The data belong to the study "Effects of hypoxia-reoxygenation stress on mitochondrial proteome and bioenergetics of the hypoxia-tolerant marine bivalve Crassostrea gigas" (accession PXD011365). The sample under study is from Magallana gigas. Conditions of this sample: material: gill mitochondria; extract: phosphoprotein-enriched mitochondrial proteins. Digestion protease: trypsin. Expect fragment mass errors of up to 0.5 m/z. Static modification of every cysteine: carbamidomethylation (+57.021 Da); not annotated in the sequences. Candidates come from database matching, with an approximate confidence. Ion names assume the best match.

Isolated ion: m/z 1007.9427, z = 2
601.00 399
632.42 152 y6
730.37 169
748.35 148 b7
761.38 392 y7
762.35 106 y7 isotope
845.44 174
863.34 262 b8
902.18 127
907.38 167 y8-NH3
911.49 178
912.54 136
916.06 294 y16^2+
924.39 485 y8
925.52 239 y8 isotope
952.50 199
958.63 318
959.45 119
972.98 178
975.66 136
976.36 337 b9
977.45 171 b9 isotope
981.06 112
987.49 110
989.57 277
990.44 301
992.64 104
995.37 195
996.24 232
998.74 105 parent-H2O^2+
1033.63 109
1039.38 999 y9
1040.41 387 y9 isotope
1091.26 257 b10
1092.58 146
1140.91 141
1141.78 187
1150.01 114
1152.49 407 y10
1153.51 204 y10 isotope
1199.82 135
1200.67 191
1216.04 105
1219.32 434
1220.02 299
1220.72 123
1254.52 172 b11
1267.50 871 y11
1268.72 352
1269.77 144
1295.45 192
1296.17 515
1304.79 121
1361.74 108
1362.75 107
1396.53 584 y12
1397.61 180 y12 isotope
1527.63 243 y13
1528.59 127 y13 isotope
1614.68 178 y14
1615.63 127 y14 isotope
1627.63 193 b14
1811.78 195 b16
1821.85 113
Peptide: ALSESMEDLDYEDELAGK (confident)
Elemental formula: C84H131N19O36S; Monoisotopic mass: 2013.8725 Da; Precursor error: -0.8 ppm; Backbone bonds with an ion: 12 of 17; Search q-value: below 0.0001; Residues whose order the peaks leave open: A1-L2, S3-E4, D13-E14, L15-A16, G17-K18